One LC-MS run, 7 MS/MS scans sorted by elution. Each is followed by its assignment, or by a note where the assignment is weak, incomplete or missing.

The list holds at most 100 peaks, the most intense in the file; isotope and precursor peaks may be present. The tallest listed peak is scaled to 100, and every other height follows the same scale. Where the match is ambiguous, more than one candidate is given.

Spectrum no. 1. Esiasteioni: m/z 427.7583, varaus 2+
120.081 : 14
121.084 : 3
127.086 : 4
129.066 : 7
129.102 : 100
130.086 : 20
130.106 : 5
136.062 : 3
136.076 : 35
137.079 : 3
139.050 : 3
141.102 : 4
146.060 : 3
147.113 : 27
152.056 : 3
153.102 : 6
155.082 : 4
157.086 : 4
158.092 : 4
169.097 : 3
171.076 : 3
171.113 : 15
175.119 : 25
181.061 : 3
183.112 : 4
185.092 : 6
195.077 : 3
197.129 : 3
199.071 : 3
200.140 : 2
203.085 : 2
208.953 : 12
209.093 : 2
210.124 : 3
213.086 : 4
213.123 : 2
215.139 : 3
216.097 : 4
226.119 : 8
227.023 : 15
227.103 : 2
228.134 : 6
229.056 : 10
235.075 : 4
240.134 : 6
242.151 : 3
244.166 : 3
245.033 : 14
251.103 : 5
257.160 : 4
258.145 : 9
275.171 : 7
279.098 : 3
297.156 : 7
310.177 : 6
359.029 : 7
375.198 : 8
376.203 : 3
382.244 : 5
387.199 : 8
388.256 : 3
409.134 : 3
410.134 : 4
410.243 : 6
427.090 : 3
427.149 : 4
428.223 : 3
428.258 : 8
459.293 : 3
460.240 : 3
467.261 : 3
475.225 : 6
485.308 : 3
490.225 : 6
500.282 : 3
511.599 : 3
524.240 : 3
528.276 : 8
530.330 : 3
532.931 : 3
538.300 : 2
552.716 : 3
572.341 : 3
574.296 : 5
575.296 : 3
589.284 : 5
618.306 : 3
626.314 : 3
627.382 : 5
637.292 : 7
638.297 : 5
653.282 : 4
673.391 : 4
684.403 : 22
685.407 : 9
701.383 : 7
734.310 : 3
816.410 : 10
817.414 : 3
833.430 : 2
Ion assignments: y1+ +K (147.113) | y2+ +Q (275.171) | y3+ +I (388.256) | y4+ +A (459.293) | y5+ +A (530.330) | y6+ +P (627.382) | y7+ +G (684.403) | b1+ +[Acetyl]-K (171.113) | b2+ +G (228.134) | b5+ +PAA (467.261) | y1-H2O+ (129.102) | y1-NH3+ (130.086) | y2-H2O+ (257.160) | y2-NH3+ (258.145) | b2-H2O+ (210.124) | a2+ (200.140) | internal GPA (226.119) | internal PAA (240.134) | internal GPAA (297.156) | y1-H2O+ isotope (130.106) | y7+ isotope (685.407)
Match: [Acetyl]-KGPAAIQK
Est. probability: 90%
Competing matches: none close

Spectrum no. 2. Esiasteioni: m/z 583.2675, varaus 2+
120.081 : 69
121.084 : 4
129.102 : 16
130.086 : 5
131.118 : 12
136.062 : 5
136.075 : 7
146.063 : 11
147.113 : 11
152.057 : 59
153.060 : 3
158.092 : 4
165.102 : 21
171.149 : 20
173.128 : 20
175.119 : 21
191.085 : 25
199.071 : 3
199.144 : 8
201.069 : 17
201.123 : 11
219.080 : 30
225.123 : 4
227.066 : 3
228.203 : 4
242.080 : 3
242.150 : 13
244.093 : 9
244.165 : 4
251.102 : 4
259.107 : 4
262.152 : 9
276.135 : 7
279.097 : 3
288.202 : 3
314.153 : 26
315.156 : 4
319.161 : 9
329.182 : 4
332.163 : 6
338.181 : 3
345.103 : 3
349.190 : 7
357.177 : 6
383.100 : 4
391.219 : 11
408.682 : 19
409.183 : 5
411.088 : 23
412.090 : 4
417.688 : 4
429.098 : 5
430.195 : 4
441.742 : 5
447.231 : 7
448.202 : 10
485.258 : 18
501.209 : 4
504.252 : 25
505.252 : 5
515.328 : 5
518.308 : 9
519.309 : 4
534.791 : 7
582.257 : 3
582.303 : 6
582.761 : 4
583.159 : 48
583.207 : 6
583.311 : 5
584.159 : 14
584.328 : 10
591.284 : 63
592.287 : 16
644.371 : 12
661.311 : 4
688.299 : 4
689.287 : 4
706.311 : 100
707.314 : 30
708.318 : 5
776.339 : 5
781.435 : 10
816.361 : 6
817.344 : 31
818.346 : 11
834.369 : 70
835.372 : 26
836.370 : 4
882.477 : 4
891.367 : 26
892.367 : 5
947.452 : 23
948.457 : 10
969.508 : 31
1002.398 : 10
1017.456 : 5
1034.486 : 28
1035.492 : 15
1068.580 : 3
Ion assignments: y1+ +R (175.119) | y2+ +S (262.152) | y4+ +GQ (447.231) | y5+ +G (504.252) | y6+ +S (591.284) | y7+ +D (706.311) | y8+ +Q (834.369) | y8++ (417.688) | y9+ +L (947.452) | y10+ +S (1034.486) | b2+ +MS (219.080) | b3+ +L (332.163) | y1-NH3+ (158.092) | y7-H2O+ (688.299) | y7-NH3+ (689.287) | y8-H2O+ (816.361) | y8-NH3+ (817.344) | y8-H2O++ (408.682) | y10-NH3+ (1017.456) | b2-H2O+ (201.069) | b3-H2O+ (314.153) | a2+ (191.085) | internal SL-CO (173.128) | internal SL (201.123) | internal LQ (242.150) | internal QD (244.093) | internal SLQ (329.182) | internal LQD (357.177) | b3-H2O+ isotope (315.156) | y8-H2O++ isotope (409.183) | y5+ isotope (505.252) | y6+ isotope (592.287) | y7+ isotope (707.314) | y7+ 2nd isotope (708.318) | y8-NH3+ isotope (818.346) | y8+ isotope (835.372) | y8+ 2nd isotope (836.370) | y9+ isotope (948.457) | y10+ isotope (1035.492)
Match: MSLQDSGGQSR
Est. probability: 99%
Competing matches: none close

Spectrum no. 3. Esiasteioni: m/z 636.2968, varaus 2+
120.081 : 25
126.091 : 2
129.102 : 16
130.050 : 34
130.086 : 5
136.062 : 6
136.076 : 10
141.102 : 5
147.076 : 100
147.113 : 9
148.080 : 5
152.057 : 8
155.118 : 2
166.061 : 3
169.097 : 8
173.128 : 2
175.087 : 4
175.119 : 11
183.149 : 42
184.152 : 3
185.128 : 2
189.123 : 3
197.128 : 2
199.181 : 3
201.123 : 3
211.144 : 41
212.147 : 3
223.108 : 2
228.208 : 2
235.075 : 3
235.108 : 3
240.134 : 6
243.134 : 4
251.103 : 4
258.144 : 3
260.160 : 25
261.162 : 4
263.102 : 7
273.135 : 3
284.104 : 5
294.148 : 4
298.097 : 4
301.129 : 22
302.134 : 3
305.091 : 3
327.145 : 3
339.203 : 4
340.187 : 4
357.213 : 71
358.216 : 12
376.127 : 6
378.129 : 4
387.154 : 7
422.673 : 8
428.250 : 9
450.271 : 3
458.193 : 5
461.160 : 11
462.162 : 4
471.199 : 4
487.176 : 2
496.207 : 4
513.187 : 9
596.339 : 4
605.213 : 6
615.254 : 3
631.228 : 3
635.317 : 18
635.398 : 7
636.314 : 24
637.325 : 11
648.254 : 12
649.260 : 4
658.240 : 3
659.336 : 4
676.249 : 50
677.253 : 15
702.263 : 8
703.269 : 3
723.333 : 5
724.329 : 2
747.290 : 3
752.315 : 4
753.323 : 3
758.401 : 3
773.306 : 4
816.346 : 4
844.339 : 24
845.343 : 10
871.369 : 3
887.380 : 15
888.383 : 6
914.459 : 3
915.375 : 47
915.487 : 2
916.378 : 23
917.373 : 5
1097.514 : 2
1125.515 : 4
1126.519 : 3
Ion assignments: y1+ +Q (147.076) | y2+ +L (260.160) | y3+ +P (357.213) | y4+ +A (428.250) | y6+ +PA (596.339) | b2+ +YH (301.129) | b3+ +C[Carbamidomethyl] (461.160) | b5+ +SG (605.213) | b6+ +A (676.249) | b7+ +P (773.306) | b7++ (387.154) | b8+ +A (844.339) | b8++ (422.673) | b9+ +A (915.375) | b9++ (458.193) | b11+ +PL (1125.515) | y1-NH3+ (130.050) | y2-NH3+ (243.134) | y3-H2O+ (339.203) | y3-NH3+ (340.187) | b6-H2O+ (658.240) | a2+ (273.135) | a6+ (648.254) | a8+ (816.346) | a9+ (887.380) | a11+ (1097.514) | internal AP-CO (141.102) | internal AP (169.097) | internal PL-CO (183.149) | internal PL (211.144) | internal APA (240.134) | internal HC[Carbamidomethyl] (298.097) | internal C[Carbamidomethyl]SG (305.091) | internal C[Carbamidomethyl]SGA (376.127) | internal PAAPL (450.271) | imm Y (136.076) | y1+ isotope (148.080) | internal PL-CO isotope (184.152) | internal PL isotope (212.147) | y2+ isotope (261.162) | b2+ isotope (302.134) | y3+ isotope (358.216) | b3+ isotope (462.162) | a6+ isotope (649.260) | b6+ isotope (677.253) | b8+ isotope (845.343) | a9+ isotope (888.383) | b9+ isotope (916.378) | b9+ 2nd isotope (917.373) | b11+ isotope (1126.519)
Match: YHC[Carbamidomethyl]SGAPAAPLQ
Est. probability: 99%
Competing matches: none close

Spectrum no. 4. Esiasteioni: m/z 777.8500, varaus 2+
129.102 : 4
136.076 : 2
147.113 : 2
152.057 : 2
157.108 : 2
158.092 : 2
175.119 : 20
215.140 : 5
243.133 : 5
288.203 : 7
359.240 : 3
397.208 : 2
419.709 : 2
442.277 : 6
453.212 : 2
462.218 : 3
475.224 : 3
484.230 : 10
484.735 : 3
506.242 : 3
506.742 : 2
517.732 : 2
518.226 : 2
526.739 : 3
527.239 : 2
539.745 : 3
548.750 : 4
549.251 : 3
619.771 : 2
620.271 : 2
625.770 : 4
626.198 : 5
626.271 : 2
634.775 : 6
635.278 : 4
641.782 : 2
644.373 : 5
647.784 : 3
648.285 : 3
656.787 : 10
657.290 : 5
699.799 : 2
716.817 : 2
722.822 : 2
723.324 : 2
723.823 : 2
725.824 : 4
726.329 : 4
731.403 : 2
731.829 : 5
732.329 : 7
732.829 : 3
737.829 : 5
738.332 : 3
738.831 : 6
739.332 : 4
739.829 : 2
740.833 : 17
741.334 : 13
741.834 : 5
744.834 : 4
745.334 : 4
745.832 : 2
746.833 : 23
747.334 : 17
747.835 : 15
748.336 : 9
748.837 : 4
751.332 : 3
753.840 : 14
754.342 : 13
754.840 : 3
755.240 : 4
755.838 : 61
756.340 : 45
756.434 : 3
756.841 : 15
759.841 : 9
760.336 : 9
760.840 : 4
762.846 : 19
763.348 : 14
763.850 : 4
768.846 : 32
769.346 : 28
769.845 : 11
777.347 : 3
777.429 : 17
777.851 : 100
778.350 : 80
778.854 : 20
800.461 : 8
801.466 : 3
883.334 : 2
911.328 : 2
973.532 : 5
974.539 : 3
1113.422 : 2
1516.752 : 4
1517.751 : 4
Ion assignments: y1+ +R (175.119) | y2+ +I (288.203) | y3+ +A (359.240) | y6+ +PST (644.373) | y8+ +GV (800.461) | y12++ (656.787) | b2+ +LE (243.133) | b5+ +SE[Cation:Ca]E (626.198) | b6+ +E (755.240) | b8+ +GV (911.328) | y1-H2O+ (157.108) | y1-NH3+ (158.092) | y4-H2O+ (442.277) | y12-H2O++ (647.784) | a2+ (215.140) | a8+ (883.334) | parent-H2O++ (768.846) | parent++ (777.851) | y12-H2O++ isotope (648.285) | y12++ isotope (657.290) | parent-H2O++ isotope (769.346) | parent-H2O++ 2nd isotope (769.845) | parent++ isotope (778.350) | parent++ 2nd isotope (778.854) | y8+ isotope (801.466)
Match: LESEEEGVPSTAIR and a calcium ion in place of two protons (+37.947 Da), position not fixed by the fragments
Est. probability: 90%
Competing matches: none close

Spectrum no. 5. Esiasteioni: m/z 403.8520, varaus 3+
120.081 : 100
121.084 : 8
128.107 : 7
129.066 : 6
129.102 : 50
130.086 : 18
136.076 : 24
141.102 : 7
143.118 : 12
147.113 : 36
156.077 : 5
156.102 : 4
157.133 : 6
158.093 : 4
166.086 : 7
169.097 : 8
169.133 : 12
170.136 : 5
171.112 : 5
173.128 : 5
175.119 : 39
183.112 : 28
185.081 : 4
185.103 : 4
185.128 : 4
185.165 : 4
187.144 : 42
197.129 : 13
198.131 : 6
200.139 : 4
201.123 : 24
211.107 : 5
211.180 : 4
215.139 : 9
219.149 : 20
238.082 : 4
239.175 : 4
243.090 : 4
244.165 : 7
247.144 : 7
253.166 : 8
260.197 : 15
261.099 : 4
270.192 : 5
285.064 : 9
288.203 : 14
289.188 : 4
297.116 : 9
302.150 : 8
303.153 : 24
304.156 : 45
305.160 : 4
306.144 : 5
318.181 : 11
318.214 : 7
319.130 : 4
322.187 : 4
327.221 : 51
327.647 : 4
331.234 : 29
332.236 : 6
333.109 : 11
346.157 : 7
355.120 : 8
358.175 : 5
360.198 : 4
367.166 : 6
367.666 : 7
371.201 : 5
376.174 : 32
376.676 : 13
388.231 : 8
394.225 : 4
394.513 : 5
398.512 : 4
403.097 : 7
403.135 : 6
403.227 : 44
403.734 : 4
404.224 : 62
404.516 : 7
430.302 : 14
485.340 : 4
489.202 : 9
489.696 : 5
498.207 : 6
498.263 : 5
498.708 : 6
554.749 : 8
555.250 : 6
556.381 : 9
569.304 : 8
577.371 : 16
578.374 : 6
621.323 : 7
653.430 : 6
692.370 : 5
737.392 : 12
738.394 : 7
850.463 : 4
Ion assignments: y1+ +R (175.119) | y3+ +NV (388.231) | y5++ +D[Cation:Ca]L (327.647) | y6++ +P (376.174) | y8++ +ED (498.207) | y9++ +L (554.749) | b2+ +TL (215.139) | y1-NH3+ (158.093) | y3-NH3+ (371.201) | y6-H2O++ (367.166) | y8-H2O++ (489.202) | y8-NH3++ (489.696) | b2-H2O+ (197.129) | a2+ (187.144) | y6++ isotope (376.676) | y8++ isotope (498.708) | y9++ isotope (555.250)
Match: TLEDPDLNVR with a calcium ion in place of two protons (+37.947 Da); the site is not settled
Est. probability: 90%
Competing matches: none close

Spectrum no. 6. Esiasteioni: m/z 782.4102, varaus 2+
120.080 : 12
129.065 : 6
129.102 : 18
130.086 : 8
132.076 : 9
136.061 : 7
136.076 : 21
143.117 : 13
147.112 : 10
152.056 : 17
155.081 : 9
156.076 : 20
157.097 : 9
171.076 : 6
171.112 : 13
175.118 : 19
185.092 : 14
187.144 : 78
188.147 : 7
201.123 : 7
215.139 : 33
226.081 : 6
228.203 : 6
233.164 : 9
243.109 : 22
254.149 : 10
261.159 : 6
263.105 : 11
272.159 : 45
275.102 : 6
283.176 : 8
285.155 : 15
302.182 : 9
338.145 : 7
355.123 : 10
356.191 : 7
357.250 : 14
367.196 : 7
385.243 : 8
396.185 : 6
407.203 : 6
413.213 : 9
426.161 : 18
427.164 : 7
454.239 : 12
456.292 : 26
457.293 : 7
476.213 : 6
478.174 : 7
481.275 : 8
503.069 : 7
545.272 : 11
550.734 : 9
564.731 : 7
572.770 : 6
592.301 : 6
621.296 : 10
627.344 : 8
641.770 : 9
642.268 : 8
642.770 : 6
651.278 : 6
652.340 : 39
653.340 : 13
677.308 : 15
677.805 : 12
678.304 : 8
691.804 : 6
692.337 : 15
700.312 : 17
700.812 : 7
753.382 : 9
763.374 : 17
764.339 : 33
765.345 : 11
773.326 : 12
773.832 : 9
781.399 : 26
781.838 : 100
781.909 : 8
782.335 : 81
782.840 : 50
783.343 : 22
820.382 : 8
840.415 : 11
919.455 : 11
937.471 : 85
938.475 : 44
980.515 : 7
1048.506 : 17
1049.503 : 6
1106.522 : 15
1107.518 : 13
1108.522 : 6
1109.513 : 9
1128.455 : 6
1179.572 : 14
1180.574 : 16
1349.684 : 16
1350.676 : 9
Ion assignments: y5+ (454.239) | y7+ +PT (652.340) | y8+ +T (753.382) | y9+ +S (840.415) | y10+ +P (937.471) | y12+ +NQ (1179.572) | y14+ +GL (1349.684) | b2+ +TI (215.139) | b3+ +G (272.159) | b4+ +L (385.243) | b6+ +NQ (627.344) | y2-H2O+ (157.097) | y10-H2O+ (919.455) | y11-NH3+ (1048.506) | b3-H2O+ (254.149) | b5-H2O+ (481.275) | a2+ (187.144) | a4+ (357.250) | internal GLN (285.155) | internal LNQ (356.191) | internal PTHA (407.203) | internal GLNQ (413.213) | internal PSTPTH (621.296) | a2+ isotope (188.147) | y7+ isotope (653.340) | y10+ isotope (938.475) | y11-NH3+ isotope (1049.503) | y12+ isotope (1180.574) | y14+ isotope (1350.676)
Match: TIGLNQPSTPTHAAGV
Est. probability: 99%
Competing matches: none close

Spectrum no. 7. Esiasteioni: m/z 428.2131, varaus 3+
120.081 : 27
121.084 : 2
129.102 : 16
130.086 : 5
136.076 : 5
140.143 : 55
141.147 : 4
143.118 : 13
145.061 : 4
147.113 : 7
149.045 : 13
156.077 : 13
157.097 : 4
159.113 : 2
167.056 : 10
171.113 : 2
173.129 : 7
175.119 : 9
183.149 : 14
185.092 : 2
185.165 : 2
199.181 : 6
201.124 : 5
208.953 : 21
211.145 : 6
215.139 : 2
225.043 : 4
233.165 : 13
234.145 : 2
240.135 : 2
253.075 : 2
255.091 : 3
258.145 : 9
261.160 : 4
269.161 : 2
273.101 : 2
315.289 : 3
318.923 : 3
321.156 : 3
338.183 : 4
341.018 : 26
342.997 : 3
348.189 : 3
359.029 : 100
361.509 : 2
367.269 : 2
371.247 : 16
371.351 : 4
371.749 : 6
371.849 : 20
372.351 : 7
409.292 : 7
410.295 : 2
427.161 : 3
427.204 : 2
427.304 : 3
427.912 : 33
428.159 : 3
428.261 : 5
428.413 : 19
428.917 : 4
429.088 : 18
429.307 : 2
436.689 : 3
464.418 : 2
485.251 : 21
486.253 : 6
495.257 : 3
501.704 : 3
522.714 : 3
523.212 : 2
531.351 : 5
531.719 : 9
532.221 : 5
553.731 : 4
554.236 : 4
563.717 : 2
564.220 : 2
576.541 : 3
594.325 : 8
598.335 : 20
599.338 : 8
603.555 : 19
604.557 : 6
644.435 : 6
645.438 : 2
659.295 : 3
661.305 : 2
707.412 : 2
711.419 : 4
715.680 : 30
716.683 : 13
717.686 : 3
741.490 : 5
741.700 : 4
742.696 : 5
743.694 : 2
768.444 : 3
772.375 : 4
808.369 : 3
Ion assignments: y1+ +H (156.077) | y7++ (436.689) | y9+++ +PL (361.509) | b2+ +IS (201.124) | y6-CH4SO+ (661.305) | y7-CH4SO+ (808.369) | a2+ (173.129) | imm F (120.081) | imm F isotope (121.084)
Match: ISPLFGHLDM[Oxidation]H
Est. probability: 25%
Competing matches: anything else (prob. 75%)

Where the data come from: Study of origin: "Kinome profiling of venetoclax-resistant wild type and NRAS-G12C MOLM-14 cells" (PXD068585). Organism(s): Homo sapiens. The sample: strain: MOLM-14; material: cells; genotype: NRAS G12C; extract: multiplexed kinase inhibitor bead enrichment. The protein sample was treated with trypsin for digestion. Setup: Q Exactive HF, HCD.